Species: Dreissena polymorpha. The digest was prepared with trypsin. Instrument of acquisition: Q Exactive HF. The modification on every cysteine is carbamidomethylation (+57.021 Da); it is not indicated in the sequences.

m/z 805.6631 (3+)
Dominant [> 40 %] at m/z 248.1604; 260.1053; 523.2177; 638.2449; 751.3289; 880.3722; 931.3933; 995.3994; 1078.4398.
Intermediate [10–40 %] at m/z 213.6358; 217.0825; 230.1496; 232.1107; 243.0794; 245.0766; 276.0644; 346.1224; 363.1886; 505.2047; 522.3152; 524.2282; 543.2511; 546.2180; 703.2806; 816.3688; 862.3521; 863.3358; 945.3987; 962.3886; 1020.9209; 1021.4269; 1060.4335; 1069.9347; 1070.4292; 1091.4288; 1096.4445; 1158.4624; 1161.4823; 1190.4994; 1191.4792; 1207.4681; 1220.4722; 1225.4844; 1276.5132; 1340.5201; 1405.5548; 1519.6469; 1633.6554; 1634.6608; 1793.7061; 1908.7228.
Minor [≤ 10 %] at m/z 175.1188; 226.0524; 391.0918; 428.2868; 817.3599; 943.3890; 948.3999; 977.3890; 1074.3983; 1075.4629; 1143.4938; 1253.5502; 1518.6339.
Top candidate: VCN[Deamidated]GVRDCLDETDELDCDTK (prob. 90%)
PTMs: deamidation on N3 | Chemical formula: C93H151N27O42S3 | Cleavages seen: 14 of 19 | Precursor neutral mass: 2413.967 Da
Marked peaks: [(217.0825, "int(TD)"), (230.1496, "y2-H2O"), (232.1107, "a2"), (245.0766, "int(DE)"), (248.1604, "y2"), (260.1053, "b2"), (276.0644, "int(CN[Deamidated])"), (346.1224, "int(DET)"), (363.1886, "y3"), (391.0918, "int(DCD)"), (505.2047, "y4-H2O"), (523.2177, "y4"), (638.2449, "y5"), (751.3289, "y6"), (862.3521, "y7-H2O"), (863.3358, "y7-NH3"), (880.3722, "y7"), (962.3886, "b8"), (977.3890, "y8-H2O"), (995.3994, "y8"), (1020.9209, "y17²⁺"), (1021.4269, "y17²⁺ iso1"), (1069.9347, "y18-NH3²⁺"), (1070.4292, "y18-NH3²⁺ iso1"), (1075.4629, "b9"), (1078.4398, "y18²⁺"), (1096.4445, "y9"), (1158.4624, "y19²⁺"), (1190.4994, "b10"), (1207.4681, "y10-H2O"), (1225.4844, "y10"), (1340.5201, "y11")]